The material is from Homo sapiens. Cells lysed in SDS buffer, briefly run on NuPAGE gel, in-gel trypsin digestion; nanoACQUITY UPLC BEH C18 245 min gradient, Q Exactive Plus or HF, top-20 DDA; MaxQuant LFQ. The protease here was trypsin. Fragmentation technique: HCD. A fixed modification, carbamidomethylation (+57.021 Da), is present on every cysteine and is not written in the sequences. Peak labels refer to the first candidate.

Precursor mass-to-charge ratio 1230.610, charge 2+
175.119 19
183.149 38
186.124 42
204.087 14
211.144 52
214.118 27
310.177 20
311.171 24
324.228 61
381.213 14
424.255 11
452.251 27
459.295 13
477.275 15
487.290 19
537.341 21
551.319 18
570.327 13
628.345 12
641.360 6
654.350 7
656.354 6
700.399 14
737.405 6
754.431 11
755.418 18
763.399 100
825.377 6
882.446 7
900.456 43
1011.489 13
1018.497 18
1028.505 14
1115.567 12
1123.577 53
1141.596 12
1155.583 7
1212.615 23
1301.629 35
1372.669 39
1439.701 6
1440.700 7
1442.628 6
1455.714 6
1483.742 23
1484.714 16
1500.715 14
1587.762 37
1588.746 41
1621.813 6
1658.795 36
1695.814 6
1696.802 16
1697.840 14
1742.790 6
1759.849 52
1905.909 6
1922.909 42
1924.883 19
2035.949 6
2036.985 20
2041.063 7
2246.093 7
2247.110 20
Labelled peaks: y2 310.177 | y3 381.213 | y4 452.251 | y5 551.319 | y7 763.399 | y8 900.456 | y9 1028.505 | y10 1141.596 | y11 1301.629 | y12 1372.669 | y13 1500.715 | y14 1587.762 | y15 1658.795 | y16 1759.849 | y17 1922.909 | y18(2+) 1018.497 | y20(2+) 1123.577 | b2 214.118 | b3 311.171 | b4 424.255 | b5 537.341 | b6 700.399 | y8-H2O 882.446 | y9-NH3 1011.489 | a2 186.124 | int. PI-CO 183.149 | int. PI 211.144 | int. PIL 324.228 | int. PILY 487.290
ID: NVPILYTASQACLQHPDVAAYK via the M+1 peak
Probability: 0.90
PTMs: only the fixed ones
Calculated mass: 2458.2315 Da
Explained intensity: 68%
Bond coverage: 18 of 21
Source protein: Catenin alpha-1 (CTNNA1, P35221)
Residues: 217-238
Neutral mass: 2459.205 Da (M+1 peak)
Order taken from the database: N1-V2, P16-D17, Y21-K22